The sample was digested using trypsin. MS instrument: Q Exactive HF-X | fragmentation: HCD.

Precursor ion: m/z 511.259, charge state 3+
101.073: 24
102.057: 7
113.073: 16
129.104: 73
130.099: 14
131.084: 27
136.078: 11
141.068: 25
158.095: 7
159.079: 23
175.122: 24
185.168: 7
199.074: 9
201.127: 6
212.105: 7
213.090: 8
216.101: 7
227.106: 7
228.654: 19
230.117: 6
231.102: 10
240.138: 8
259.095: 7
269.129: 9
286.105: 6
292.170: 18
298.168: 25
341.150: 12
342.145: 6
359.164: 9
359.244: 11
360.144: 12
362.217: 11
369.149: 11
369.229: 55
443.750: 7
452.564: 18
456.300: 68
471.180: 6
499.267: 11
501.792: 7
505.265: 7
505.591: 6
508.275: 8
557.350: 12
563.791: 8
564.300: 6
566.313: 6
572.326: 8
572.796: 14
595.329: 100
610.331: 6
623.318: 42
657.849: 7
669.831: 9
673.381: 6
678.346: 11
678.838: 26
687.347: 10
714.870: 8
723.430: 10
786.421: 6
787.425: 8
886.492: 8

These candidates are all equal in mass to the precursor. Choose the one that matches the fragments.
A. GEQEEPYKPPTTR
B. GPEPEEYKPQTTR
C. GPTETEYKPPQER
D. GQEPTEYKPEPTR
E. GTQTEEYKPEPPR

Choose E, GTQTEEYKPEPPR. Matched b and y ions: 1 for A, 2 for B, 1 for C, 1 for D and 11 for E.

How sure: 0.99
Ions assigned:
m/z 595.33: y5
m/z 369.23: y3
m/z 623.32: y10^2
m/z 131.08: a2
m/z 678.84: y11-17^2
m/z 141.07: b2-18
m/z 298.17: y5^2
m/z 101.07: immonium Q
m/z 175.12: y1
m/z 159.08: b2
m/z 292.17: internal YK
m/z 572.80: y9^2
m/z 341.15: internal QTE-18
m/z 360.14: internal TEE
m/z 499.27: y8-18^2
m/z 362.22: y6^2
m/z 678.35: y11-18^2
m/z 136.08: immonium Y
m/z 723.43: y6
m/z 687.35: y11^2
m/z 231.10: internal TE
m/z 269.13: b3-18
m/z 359.16: internal QTE
m/z 563.79: y9-18^2
m/z 886.49: y7
m/z 213.09: internal TE-18
m/z 508.28: y8^2
m/z 443.75: y7^2
m/z 227.11: internal PE
m/z 259.10: internal EE
m/z 102.06: immonium E
m/z 212.11: internal TQ-18
m/z 158.10: y1-17
m/z 230.12: internal TQ